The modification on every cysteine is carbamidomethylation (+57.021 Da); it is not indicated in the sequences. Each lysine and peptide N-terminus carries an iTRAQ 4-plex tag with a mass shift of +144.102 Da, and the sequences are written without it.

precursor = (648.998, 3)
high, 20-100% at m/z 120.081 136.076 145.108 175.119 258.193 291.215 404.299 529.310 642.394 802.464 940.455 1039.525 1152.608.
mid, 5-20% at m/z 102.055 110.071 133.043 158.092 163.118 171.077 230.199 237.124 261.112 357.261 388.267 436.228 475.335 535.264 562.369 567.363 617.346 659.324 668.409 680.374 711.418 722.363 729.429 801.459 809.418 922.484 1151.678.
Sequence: VLGDLSSEDGCTYLK (confidence 98%)
Explained intensity: 48%; Measured neutral mass: 1943.972 Da
Annotated peaks: 291.22 [y1], 529.31 [b4], 145.11 [tag ion], 404.30 [y2], 136.08 [immonium Y], 642.39 [b5], 567.36 [y3], 668.41 [y4], 357.26 [b2], 711.42 [b6-18], 729.43 [b6], 102.06 [immonium E], 133.04 [immonium C(cam)]

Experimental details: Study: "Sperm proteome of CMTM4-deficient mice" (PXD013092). Organism(s): Mus musculus. Conditions of this sample: material: sperm; itraq mix: Cmtm4 knockout and wild type. The protease used was trypsin. These spectra were measured on Q Exactive.